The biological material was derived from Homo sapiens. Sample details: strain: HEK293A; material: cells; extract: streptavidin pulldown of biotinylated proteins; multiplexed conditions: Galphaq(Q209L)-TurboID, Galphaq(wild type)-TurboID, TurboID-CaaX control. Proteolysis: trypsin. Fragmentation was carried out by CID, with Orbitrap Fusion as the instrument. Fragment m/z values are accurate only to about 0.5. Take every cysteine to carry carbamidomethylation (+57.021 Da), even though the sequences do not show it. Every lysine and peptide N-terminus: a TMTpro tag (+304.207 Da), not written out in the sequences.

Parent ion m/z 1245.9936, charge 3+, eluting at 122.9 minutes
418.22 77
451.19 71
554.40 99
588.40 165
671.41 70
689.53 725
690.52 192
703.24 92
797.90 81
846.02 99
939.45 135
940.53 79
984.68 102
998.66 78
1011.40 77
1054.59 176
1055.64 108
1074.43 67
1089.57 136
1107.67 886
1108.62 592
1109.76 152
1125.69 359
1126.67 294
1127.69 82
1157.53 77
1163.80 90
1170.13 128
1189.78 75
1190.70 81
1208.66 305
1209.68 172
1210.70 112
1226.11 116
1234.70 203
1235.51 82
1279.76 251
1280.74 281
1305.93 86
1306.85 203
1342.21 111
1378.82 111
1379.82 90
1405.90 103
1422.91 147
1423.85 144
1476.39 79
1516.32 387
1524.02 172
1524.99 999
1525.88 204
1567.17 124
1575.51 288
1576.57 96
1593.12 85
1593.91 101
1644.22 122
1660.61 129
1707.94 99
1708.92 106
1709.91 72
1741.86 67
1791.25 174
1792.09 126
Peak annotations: y7 at 1107.67; y3 or b4 at 689.53; y7 13C at 1108.62; b9 at 1125.69; y8 at 1208.66; b9 13C at 1126.67; y9 at 1279.76; b8 or y17-H2O²⁺ at 1054.59; b13 at 1524.02; y8 13C at 1209.68; b3 at 588.40; b12 at 1422.91; b12 13C at 1423.85; y7-H2O at 1089.57; y5 at 939.45; y10 at 1378.82; y13 13C at 1708.92; b12-NH3 at 1405.90; y12 at 1593.91; y7²⁺ at 554.40; y13 at 1707.94; y10 13C at 1379.82; b29²⁺ at 1593.12; y8-H2O at 1190.70; b1 at 418.22; y19²⁺ at 1157.53; y1 at 451.19; b15 at 1741.86
Leading candidate: LGITPPGNAPTVTSMSSINNTVATPASYHTK
Conf.: secure, 99%
PTMs: only the fixed ones | Chemical formula: C151[13C]14H269N39[15N]4O52S | Theoretical neutral mass: 3734.9799 Da | Error: -5.6 ppm | Share of listed intensity explained: 51% | Bond coverage: 15 of 30 | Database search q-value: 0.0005 | Protein match: Isoform 2 of Vesicle-associated membrane protein-associated protein A (VAPA, Q9P0L0-2)